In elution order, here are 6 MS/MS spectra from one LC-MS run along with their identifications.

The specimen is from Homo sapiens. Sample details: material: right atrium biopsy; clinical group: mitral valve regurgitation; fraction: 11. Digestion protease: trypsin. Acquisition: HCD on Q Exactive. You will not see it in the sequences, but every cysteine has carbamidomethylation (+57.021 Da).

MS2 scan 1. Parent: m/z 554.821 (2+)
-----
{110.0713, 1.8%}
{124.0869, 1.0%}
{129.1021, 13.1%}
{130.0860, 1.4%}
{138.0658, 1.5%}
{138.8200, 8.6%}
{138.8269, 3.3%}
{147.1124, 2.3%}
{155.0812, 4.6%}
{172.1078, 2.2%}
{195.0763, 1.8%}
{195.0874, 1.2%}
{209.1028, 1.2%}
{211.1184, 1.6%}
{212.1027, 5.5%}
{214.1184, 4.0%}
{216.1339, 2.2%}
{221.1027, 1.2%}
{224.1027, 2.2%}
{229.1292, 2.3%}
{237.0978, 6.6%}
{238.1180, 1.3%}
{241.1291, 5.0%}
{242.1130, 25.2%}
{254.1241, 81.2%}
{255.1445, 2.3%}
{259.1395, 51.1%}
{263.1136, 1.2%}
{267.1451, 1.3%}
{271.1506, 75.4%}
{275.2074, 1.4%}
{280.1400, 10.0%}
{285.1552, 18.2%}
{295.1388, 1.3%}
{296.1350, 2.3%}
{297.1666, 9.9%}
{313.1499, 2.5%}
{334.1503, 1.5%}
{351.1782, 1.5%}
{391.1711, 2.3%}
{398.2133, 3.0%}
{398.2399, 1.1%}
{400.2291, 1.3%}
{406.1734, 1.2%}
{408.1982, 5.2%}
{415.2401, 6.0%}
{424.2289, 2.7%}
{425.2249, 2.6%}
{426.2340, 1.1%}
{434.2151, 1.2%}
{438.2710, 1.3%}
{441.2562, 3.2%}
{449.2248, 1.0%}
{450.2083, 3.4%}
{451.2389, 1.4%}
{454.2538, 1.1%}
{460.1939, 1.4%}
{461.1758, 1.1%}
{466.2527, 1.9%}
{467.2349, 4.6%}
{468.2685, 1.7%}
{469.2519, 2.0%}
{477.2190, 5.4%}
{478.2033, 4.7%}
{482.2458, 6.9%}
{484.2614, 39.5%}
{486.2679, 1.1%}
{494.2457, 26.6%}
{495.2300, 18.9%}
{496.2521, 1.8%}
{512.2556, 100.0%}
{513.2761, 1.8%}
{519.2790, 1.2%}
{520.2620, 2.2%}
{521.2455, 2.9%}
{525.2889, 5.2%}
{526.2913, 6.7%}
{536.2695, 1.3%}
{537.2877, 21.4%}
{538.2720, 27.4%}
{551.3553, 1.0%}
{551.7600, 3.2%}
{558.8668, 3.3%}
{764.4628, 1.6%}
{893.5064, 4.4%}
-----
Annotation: 147.11 -> y1, 275.21 -> y2, 438.27 -> y3, 551.36 -> y4, 764.46 -> y6, 893.51 -> y7, 216.13 -> b2, 129.10 -> y1-18, 130.09 -> y1-17
Leading candidate: SKENVLYKK
Confidence: strong, 90%
Molecular formula: C50H85N13O15
Calculated monoisotopic mass: 1107.6288 Da
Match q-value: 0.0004

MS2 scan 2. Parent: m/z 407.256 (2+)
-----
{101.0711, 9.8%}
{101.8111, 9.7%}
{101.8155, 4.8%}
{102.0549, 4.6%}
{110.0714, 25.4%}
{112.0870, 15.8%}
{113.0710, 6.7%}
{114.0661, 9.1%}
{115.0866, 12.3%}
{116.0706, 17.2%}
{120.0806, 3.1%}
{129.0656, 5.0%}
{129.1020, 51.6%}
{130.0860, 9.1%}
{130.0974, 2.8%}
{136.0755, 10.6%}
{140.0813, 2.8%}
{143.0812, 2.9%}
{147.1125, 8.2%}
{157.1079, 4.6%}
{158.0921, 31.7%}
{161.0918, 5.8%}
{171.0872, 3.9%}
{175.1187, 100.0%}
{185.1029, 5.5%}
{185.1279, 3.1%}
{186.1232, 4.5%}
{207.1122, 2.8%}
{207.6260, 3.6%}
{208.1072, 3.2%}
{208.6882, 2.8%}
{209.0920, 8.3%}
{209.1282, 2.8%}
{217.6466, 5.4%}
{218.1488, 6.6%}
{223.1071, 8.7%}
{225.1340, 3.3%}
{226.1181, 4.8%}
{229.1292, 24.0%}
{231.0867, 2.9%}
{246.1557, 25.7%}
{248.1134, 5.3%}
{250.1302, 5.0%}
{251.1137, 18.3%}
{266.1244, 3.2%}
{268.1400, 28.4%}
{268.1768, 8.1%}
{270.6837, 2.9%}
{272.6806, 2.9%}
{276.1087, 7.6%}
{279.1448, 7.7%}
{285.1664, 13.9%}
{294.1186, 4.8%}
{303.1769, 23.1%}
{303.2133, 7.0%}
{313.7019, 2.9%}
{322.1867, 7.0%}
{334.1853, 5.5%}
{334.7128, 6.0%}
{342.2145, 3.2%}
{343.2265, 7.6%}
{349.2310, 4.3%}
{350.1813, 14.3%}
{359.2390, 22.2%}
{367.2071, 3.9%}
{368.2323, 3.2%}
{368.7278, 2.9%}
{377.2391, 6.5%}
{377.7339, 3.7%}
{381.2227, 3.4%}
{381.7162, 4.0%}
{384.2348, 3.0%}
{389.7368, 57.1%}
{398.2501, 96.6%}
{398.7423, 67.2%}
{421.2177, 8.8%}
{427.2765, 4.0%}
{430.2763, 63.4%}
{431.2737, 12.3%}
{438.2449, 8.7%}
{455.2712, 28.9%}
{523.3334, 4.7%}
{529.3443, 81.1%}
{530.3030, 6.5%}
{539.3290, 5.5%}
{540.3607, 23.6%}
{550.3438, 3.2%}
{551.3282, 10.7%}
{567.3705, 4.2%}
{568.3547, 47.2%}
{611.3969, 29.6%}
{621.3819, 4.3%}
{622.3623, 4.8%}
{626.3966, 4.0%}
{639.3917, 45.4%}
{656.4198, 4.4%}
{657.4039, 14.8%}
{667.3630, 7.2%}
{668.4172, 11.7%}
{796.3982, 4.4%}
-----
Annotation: 175.12 -> y1, 246.16 -> y2, 359.24 -> y3, 430.28 -> y4, 529.34 -> y5, 343.23 -> y6^2+, 285.17 -> b2, 384.23 -> b3, 455.27 -> b4, 568.35 -> b5, 639.39 -> b6, 157.11 -> y1-18, 158.09 -> y1-17, 229.13 -> y2-17, 342.21 -> y3-17, 668.42 -> y6-17, 334.71 -> y6-17^2+, 268.14 -> b2-17, 367.21 -> b3-17, 438.24 -> b4-17, 550.34 -> b5-18, 551.33 -> b5-17, 621.38 -> b6-18, 622.36 -> b6-17, 101.07 -> a1, 427.28 -> a4, 540.36 -> a5, 611.40 -> a6, 398.25 -> p-18^2+, 398.74 -> p-17^2+, 185.13 -> int AI, 112.09 -> imm(R-17)
Leading candidate: QRVAIAR
Confidence: very strong, 99%
Molecular formula: C34H64N14O9
Calculated monoisotopic mass: 812.4981 Da
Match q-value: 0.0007

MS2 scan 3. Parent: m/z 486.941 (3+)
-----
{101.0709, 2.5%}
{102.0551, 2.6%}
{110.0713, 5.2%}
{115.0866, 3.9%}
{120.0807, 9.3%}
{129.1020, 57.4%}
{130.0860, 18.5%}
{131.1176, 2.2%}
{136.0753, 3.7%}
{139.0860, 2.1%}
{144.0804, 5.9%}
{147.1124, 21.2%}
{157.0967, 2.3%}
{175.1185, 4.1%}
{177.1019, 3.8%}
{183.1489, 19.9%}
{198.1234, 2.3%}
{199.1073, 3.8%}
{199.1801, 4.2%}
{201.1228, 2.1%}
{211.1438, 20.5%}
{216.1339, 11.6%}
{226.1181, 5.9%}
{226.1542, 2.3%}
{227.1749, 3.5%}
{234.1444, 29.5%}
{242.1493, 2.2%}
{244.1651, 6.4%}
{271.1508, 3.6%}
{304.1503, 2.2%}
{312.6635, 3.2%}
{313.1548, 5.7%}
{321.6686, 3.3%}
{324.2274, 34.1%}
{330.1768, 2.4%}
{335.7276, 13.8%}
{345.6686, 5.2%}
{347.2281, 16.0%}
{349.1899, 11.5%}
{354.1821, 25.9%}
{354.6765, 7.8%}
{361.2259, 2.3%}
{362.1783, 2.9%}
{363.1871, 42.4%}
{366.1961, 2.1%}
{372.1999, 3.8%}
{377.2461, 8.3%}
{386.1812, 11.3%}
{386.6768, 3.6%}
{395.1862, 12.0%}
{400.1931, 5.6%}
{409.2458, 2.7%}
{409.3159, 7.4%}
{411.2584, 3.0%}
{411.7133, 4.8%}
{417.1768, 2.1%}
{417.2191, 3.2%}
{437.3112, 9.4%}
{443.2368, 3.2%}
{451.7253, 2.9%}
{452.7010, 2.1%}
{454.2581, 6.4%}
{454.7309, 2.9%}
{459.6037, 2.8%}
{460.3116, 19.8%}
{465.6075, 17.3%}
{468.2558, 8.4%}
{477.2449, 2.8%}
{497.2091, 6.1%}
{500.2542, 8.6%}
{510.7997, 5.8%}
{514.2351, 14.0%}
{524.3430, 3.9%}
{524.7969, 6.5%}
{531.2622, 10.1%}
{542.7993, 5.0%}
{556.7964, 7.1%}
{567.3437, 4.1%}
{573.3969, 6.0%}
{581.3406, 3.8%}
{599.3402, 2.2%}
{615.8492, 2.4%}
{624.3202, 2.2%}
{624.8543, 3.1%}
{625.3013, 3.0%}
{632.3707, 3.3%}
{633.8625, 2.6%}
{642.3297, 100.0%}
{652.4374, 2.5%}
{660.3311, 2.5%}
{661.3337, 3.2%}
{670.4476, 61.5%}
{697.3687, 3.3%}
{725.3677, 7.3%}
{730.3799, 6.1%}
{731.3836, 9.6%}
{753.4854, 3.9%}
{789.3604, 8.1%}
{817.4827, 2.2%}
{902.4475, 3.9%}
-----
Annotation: 147.11 -> y1, 234.14 -> y2, 347.23 -> y3, 460.31 -> y4, 573.40 -> y5, 670.45 -> y6, 335.73 -> y6^2+, 817.48 -> y7, 409.25 -> y7^2+, 271.15 -> b3, 400.19 -> b4, 514.24 -> b5, 642.33 -> b6, 321.67 -> b6^2+, 789.36 -> b7, 395.19 -> b7^2+, 500.25 -> b9^2+, 556.80 -> b10^2+, 129.10 -> y1-18, 130.09 -> y1-17, 216.13 -> y2-18, 652.44 -> y6-18, 753.49 -> y7-64, 377.25 -> y7-64^2+, 497.21 -> b5-17, 624.32 -> b6-18, 625.30 -> b6-17, 312.66 -> b6-18^2+, 313.15 -> b6-17^2+, 725.37 -> b7-64, 386.18 -> b7-18^2+, 386.68 -> b7-17^2+, 372.20 -> a4, 465.61 -> p-64^3+, 183.15 -> int PI-28, 199.18 -> int IL-28, 201.12 -> int IS, 211.14 -> int PI, 227.17 -> int IL, 324.23 -> int PIL, 437.31 -> int PILI, 524.34 -> int PILIS, 102.06 -> imm(E)
Leading candidate: GGRENKM[+15.9949]PILISK
Confidence: very strong, 99%
Molecular formula: C62H111N19O19S
Calculated monoisotopic mass: 1457.8024 Da
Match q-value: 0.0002

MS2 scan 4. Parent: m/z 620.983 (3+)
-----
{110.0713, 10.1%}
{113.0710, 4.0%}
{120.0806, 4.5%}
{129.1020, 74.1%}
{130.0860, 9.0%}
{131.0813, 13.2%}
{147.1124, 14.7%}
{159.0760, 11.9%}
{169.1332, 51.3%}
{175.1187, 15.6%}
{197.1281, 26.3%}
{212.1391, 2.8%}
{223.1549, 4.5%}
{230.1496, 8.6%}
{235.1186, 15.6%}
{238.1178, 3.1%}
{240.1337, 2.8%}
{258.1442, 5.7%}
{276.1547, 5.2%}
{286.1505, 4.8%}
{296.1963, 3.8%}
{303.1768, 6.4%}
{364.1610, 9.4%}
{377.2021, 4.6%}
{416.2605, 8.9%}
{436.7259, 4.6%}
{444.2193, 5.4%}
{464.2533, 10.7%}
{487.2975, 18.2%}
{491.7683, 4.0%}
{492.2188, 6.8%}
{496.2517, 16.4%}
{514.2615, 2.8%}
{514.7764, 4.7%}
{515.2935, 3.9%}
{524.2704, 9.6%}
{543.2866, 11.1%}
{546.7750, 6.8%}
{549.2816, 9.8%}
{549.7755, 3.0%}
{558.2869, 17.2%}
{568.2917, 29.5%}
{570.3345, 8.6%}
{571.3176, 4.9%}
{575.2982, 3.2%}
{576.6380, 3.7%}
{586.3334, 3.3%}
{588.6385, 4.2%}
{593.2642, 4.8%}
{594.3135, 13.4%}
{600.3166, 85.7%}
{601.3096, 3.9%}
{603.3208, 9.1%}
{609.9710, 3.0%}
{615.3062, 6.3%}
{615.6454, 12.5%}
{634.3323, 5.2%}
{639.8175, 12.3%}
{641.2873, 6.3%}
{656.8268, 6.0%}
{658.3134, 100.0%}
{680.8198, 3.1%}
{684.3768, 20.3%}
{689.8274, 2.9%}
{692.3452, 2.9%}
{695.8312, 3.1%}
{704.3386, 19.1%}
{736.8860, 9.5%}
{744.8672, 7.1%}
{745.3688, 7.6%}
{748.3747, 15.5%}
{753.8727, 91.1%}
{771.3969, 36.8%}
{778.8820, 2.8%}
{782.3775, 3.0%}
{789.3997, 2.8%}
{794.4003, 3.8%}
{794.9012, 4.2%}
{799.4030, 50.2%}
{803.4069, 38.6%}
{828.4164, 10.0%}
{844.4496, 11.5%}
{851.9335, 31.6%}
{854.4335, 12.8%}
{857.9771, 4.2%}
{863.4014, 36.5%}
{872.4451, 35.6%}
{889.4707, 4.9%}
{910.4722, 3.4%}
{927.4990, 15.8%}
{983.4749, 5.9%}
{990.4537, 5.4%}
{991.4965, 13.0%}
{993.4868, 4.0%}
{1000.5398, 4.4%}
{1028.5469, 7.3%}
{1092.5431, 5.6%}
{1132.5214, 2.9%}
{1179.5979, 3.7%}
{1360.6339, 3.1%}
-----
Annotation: 147.11 -> y1, 276.15 -> y2, 377.20 -> y3, 524.27 -> y4, 993.49 -> y8, 575.30 -> y9^2+, 639.82 -> y10^2+, 704.34 -> y11^2+, 753.87 -> y12^2+, 803.41 -> y13^2+, 851.93 -> y14^2+, 568.29 -> y14^3+, 159.08 -> b2, 129.10 -> y1-18, 130.09 -> y1-17, 258.14 -> y2-18, 695.83 -> y11-17^2+, 744.87 -> y12-18^2+, 794.40 -> y13-18^2+, 794.90 -> y13-17^2+, 238.12 -> b3-18, 131.08 -> a2, 615.31 -> p-17^3+, 296.20 -> int PVV, 514.26 -> int VEER, 120.08 -> imm(F), 615.65 -> p-17^3+ isotope, 745.37 -> y12-18^2+ isotope
Leading candidate: ASPVVEERPEKDFTEK
Confidence: very strong, 99%
Molecular formula: C81H129N21O29
Calculated monoisotopic mass: 1859.9265 Da
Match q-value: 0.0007

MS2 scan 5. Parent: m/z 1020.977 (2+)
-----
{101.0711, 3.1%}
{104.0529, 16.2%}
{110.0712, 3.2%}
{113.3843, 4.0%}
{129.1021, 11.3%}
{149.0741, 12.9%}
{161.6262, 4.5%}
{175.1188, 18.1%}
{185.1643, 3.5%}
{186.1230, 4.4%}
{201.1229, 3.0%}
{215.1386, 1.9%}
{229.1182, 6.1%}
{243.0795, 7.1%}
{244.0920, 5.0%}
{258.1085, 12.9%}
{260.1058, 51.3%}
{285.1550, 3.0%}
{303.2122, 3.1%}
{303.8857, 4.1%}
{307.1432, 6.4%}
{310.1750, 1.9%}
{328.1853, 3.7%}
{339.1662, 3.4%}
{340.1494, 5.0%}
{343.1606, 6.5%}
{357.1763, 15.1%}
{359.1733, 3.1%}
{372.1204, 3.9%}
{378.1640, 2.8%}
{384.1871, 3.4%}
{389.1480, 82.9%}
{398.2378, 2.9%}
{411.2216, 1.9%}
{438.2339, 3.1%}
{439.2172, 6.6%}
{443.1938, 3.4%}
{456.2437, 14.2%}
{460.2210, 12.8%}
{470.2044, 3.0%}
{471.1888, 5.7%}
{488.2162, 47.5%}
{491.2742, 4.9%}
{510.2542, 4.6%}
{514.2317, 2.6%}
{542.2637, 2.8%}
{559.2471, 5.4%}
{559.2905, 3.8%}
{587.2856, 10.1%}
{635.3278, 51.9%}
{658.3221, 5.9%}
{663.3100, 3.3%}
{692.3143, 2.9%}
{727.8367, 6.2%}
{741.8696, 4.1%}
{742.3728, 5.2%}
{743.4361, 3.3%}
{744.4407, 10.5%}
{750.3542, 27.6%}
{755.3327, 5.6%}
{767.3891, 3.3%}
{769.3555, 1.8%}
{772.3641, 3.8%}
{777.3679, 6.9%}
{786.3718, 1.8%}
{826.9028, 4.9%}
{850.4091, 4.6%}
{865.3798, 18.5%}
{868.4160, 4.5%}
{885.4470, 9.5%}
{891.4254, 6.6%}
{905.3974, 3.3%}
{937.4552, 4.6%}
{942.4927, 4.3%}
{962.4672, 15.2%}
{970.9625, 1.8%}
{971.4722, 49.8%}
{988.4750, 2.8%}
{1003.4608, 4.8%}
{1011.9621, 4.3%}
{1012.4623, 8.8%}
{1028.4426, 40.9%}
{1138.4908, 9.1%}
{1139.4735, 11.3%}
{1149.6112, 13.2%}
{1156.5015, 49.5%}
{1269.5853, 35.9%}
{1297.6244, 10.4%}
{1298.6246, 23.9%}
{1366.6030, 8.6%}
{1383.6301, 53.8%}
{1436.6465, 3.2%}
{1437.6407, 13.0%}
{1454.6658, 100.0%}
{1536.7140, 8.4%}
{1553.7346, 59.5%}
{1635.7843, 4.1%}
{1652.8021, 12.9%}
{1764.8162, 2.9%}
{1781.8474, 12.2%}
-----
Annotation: 175.12 -> y1, 303.21 -> y2, 491.27 -> y4, 635.33 -> y6, 750.35 -> y7, 865.38 -> y8, 1028.44 -> y9, 1156.50 -> y10, 1269.59 -> y11, 1383.63 -> y12, 692.31 -> y12^2+, 1454.67 -> y13, 727.84 -> y13^2+, 1553.73 -> y14, 777.37 -> y14^2+, 1652.80 -> y15, 826.90 -> y15^2+, 1781.85 -> y16, 891.43 -> y16^2+, 260.11 -> b2, 389.15 -> b3, 488.22 -> b4, 587.29 -> b5, 658.32 -> b6, 772.36 -> b7, 885.45 -> b8, 1138.49 -> y10-18, 1139.47 -> y10-17, 1366.60 -> y12-17, 1436.65 -> y13-18, 1437.64 -> y13-17, 1536.71 -> y14-17, 1635.78 -> y15-17, 1764.82 -> y16-17, 243.08 -> b2-17, 372.12 -> b3-17, 470.20 -> b4-18, 471.19 -> b4-17, 755.33 -> b7-17, 868.42 -> b8-17, 460.22 -> a4, 559.29 -> a5, 1011.96 -> p-18^2+, 1012.46 -> p-17^2+, 201.12 -> int EV-28, 229.12 -> int EV, 258.11 -> int QE, 285.16 -> int VAN, 310.18 -> int EVV-18, 328.19 -> int EVV, 339.17 -> int QEV-18, 357.18 -> int QEV, 398.24 -> int VANL, 456.24 -> int QEVV, 101.07 -> imm(Q), 104.05 -> imm(M)
Leading candidate: MQEVVANLQYDDGSGMKR
Confidence: very strong, 99%
Molecular formula: C84H137N25O30S2
Calculated monoisotopic mass: 2039.9405 Da
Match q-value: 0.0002

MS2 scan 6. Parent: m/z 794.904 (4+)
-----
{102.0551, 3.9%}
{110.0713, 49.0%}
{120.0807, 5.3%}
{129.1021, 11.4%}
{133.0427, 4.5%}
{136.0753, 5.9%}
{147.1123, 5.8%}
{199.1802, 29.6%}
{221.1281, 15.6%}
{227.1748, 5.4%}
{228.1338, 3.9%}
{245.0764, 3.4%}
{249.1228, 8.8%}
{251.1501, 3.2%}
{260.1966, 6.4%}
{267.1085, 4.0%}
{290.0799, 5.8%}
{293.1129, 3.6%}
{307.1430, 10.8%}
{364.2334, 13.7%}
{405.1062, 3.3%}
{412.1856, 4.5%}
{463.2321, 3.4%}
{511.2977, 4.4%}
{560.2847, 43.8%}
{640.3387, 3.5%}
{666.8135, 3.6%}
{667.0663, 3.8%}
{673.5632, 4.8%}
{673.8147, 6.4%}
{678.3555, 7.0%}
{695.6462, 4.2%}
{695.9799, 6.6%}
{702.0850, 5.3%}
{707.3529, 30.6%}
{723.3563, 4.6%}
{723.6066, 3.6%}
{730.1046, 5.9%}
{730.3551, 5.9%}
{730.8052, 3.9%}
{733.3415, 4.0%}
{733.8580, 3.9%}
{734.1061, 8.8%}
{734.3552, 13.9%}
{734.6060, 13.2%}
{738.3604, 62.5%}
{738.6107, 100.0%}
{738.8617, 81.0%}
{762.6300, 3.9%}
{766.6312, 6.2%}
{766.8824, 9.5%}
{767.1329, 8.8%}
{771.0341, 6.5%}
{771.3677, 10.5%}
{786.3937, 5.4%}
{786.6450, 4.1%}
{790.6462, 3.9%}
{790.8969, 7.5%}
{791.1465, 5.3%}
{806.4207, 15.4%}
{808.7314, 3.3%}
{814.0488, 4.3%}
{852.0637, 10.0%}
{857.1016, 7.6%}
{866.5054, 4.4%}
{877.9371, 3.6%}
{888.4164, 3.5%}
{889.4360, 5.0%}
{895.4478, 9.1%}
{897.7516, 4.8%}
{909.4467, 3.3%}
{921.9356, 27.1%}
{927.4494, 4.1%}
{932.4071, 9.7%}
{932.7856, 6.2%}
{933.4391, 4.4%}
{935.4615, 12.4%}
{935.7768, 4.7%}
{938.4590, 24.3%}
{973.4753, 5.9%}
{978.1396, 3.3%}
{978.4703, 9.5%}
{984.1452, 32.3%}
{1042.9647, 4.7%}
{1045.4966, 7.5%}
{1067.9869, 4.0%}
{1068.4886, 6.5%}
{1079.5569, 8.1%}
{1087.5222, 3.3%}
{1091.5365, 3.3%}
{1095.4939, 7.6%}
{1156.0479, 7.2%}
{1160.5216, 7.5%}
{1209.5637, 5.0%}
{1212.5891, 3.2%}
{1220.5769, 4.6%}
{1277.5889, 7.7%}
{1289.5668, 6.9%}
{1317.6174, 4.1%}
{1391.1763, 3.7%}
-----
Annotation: 147.11 -> y1, 260.20 -> y2, 511.30 -> y4, 640.34 -> y5, 866.51 -> y7, 877.94 -> y15^2+, 857.10 -> y22^3+, 895.45 -> y23^3+, 938.46 -> y24^3+, 984.15 -> y25^3+, 738.36 -> y25^4+, 766.63 -> y26^4+, 227.17 -> b2, 364.23 -> b3, 1156.05 -> b20^2+, 771.03 -> b20^3+, 1212.59 -> b21^2+, 808.73 -> b21^3+, 889.44 -> b23^3+, 927.45 -> b24^3+, 129.10 -> y1-18, 199.18 -> a2, 790.65 -> p-17^4+, 102.06 -> imm(E), 110.07 -> imm(H), 136.08 -> imm(Y), 738.61 -> y25^4+ isotope, 738.86 -> y25^4+ 2nd isotope, 766.88 -> y26^4+ isotope, 767.13 -> y26^4+ 2nd isotope, 771.37 -> b20^3+ isotope, 790.90 -> p-17^4+ isotope, 791.15 -> p-17^4+ 2nd isotope
Leading candidate: LIHEDGIIRPYDRQESEGSDLLENHIK
Confidence: very strong, 99%
Molecular formula: C137H218N40O47
Calculated monoisotopic mass: 3175.5898 Da
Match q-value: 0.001